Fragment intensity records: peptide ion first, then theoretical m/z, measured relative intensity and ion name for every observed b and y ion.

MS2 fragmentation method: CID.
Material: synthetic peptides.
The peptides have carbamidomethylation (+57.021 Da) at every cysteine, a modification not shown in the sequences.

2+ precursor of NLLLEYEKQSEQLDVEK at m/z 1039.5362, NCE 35
341.218:34.2 (b3)
375.224:30.7 (y3)
454.302:11.5 (b4)
474.238:2.6 (y8^2)
490.251:36.0 (y4)
502.277:0.8 (b8^2)
538.267:5.9 (y9^2)
566.306:12.4 (b9^2)
583.345:20.2 (b5)
602.314:3.9 (y10^2)
603.335:25.2 (y5)
609.822:0.1 (b10^2)
674.343:2.0 (b11^2)
731.393:35.1 (y6)
738.372:9.8 (b12^2)
746.408:20.2 (b6)
748.367:11.8 (y12^2)
794.914:9.5 (b13^2)
812.889:10.5 (y13^2)
852.428:9.9 (b14^2)
860.436:32.1 (y7)
869.431:38.9 (y14^2)
875.451:27.3 (b7)
901.962:6.2 (b15^2)
925.973:72.9 (y15^2)
947.468:91.5 (y8)
966.483:10.4 (b16^2)
982.515:17.2 (y16^2)
1003.546:15.5 (b8)
1075.527:60.7 (y9)
1131.604:44.4 (b9)
1203.622:100.0 (y10)
1218.636:21.1 (b10)
1332.664:69.2 (y11)
1347.679:48.8 (b11)
1475.738:16.8 (b12)
1495.728:92.4 (y12)
1588.822:28.9 (b13)
1624.770:53.8 (y13)
1703.849:51.9 (b14)
1737.854:34.5 (y14)
1802.917:24.7 (b15)
1850.938:5.4 (y15)
1931.960:13.0 (b16)

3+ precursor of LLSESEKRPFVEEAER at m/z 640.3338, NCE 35
188.103:0.1 (y3^2)
227.175:2.6 (b2)
304.162:0.3 (y2)
314.207:0.8 (b3)
317.146:0.1 (y5^2)
375.199:1.9 (y3)
394.213:0.1 (b7^2)
440.214:0.7 (y7^2)
443.250:0.5 (b4)
472.264:2.2 (b8^2)
488.740:0.8 (y8^2)
504.241:1.9 (y4)
530.282:1.6 (b5)
566.791:5.5 (y9^2)
594.325:0.7 (b10^2)
630.838:16.0 (y10^2)
633.284:1.6 (y5)
659.325:0.7 (b6)
695.360:4.8 (y11^2)
708.380:1.3 (b12^2)
732.352:1.0 (y6)
738.876:18.9 (y12^2)
772.901:1.0 (b13^2)
787.420:0.3 (b7)
803.397:11.1 (y13^2)
808.420:0.7 (b14^2)
846.913:100.0 (y14^2)
872.941:3.4 (b15^2)
879.421:0.5 (y7)
903.455:7.6 (y15^2)
943.521:0.7 (b8)
976.473:3.1 (y8)
1040.573:0.1 (b9)
1132.575:0.2 (y9)
1187.642:0.1 (b10)
1260.670:0.1 (y10)
1286.710:0.1 (b11)
1389.712:0.1 (y11)
1476.744:0.1 (y12)
1544.796:0.1 (b13)

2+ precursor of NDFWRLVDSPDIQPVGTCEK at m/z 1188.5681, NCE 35
377.146:0.5 (b3)
436.186:1.9 (y3)
537.234:2.3 (y4)
563.225:0.3 (b4)
573.777:0.6 (y10^2)
594.255:9.4 (y5)
622.303:0.3 (y11^2)
665.819:0.3 (y12^2)
673.312:0.3 (b11^2)
693.324:1.6 (y6)
719.326:3.4 (b5)
729.854:0.7 (b12^2)
790.376:33.9 (y7)
829.409:0.4 (y15^2)
832.410:2.4 (b6)
842.410:0.4 (b14^2)
891.944:0.5 (b15^2)
907.459:1.0 (y16^2)
918.435:2.4 (y8)
920.455:0.5 (b16^2)
931.478:9.5 (b7)
970.979:0.5 (b17^2)
1031.519:29.3 (y9)
1046.505:100.0 (b8)
1050.994:0.4 (b18^2)
1074.033:28.8 (y18^2)
1115.515:2.9 (b19^2)
1133.537:11.3 (b9)
1146.546:7.5 (y10)
1230.590:1.3 (b10)
1243.599:9.9 (y11)
1330.631:74.7 (y12)
1345.617:29.1 (b11)
1445.658:7.7 (y13)
1458.701:12.1 (b12)
1544.726:2.3 (y14)
1586.760:31.7 (b13)
1657.810:1.8 (y15)
1683.812:0.8 (b14)
1782.881:7.4 (b15)
1813.911:0.9 (y16)